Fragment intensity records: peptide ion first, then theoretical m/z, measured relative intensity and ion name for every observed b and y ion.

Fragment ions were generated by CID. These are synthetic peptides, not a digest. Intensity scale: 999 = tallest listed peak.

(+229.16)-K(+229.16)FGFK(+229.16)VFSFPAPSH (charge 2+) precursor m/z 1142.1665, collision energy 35
> (1944.171,100) <b11>
> (1776.082,250) <b9>
> (1696.905,40) <y13>
> (1629.013,110) <b8>
> (1549.836,30) <y12>
> (1541.981,140) <b7>
> (1394.913,110) <b6>
> (1345.747,20) <y10>
> (1295.844,80) <b5>
> (1064.632,490) <b13^2>
> (1021.116,20) <b12^2>
> (988.489,30) <y9>
> (972.589,999) <b11^2>
> (938.586,30) <b4>
> (937.071,140) <b10^2>
> (889.420,230) <y8>
> (888.544,330) <b9^2>
> (815.010,220) <b8^2>
> (791.518,20) <b3>
> (771.494,120) <b7^2>
> (742.352,40) <y7>
> (734.497,30) <b2>
> (655.320,40) <y6>
> (587.428,70) <b1>
> (508.251,150) <y5>
> (340.162,60) <y3>

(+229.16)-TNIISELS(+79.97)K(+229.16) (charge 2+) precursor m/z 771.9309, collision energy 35
> (1212.644,59) <y8>
> (1167.586,88) <b8>
> (1098.601,59) <y7>
> (1000.588,352) <b7>
> (985.517,132) <y6>
> (887.504,749) <b6>
> (872.433,323) <y5>
> (785.401,59) <y4>
> (758.461,338) <b5>
> (671.429,999) <b4>
> (656.358,279) <y3>
> (606.826,191) <y8^2>
> (558.345,705) <b3>
> (549.804,323) <y7^2>
> (543.274,308) <y2>
> (445.261,323) <b2>
> (393.204,176) <y4^2>
> (376.276,984) <y1>
> (331.218,162) <b1>

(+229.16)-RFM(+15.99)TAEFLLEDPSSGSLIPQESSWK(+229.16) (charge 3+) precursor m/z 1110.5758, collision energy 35
> (1975.981,10) <y16>
> (1846.938,20) <y15>
> (1731.911,170) <y14>
> (1634.859,10) <y13>
> (1598.809,120) <b11>
> (1547.827,20) <y12>
> (1483.782,50) <b10>
> (1477.726,30) <b24^2>
> (1460.795,30) <y11>
> (1403.773,20) <y10>
> (1384.686,30) <b23^2>
> (1354.739,30) <b9>
> (1341.170,10) <b22^2>
> (1325.676,10) <y22^2>
> (1316.741,20) <y9>
> (1297.654,50) <b21^2>
> (1241.655,40) <b8>
> (1233.133,20) <b20^2>
> (1203.657,90) <y8>
> (1175.112,10) <y19^2>
> (1128.571,20) <b7>
> (1120.577,140) <b18^2>
> (1101.578,40) <y18^2>
> (1090.573,999) <y7>
> (1064.035,130) <b17^2>
> (1045.036,10) <y17^2>
> (1007.493,140) <b16^2>
> (993.520,30) <y6>
> (988.494,20) <y16^2>
> (981.503,40) <b6>
> (963.977,30) <b15^2>
> (935.466,20) <b14^2>
> (923.973,30) <y15^2>
> (891.950,20) <b13^2>
> (866.459,50) <y14^2>
> (865.462,50) <y5>
> (852.460,30) <b5>
> (848.434,10) <b12^2>
> (817.933,10) <y13^2>
> (799.908,360) <b11^2>
> (781.423,20) <b4>
> (774.417,10) <y12^2>
> (742.394,70) <b10^2>
> (736.419,60) <y4>
> (677.873,30) <b9^2>
> (649.387,20) <y3>
> (621.331,30) <b8^2>
> (602.332,30) <y8^2>
> (564.789,10) <b7^2>
> (562.355,20) <y2>
> (545.790,110) <y7^2>
> (533.340,10) <b2>
> (491.255,20) <b6^2>
> (376.276,50) <y1>

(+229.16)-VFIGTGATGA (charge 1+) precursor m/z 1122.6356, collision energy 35
> (1033.588,10) <b9>
> (976.567,719) <b8>
> (875.519,679) <b7>
> (804.482,380) <b6>
> (794.404,220) <y9>
> (747.460,460) <b5>
> (647.336,679) <y8>
> (646.413,519) <b4>
> (589.391,999) <b3>
> (534.252,50) <y7>
> (477.230,729) <y6>
> (476.307,949) <b2>
> (329.239,300) <b1>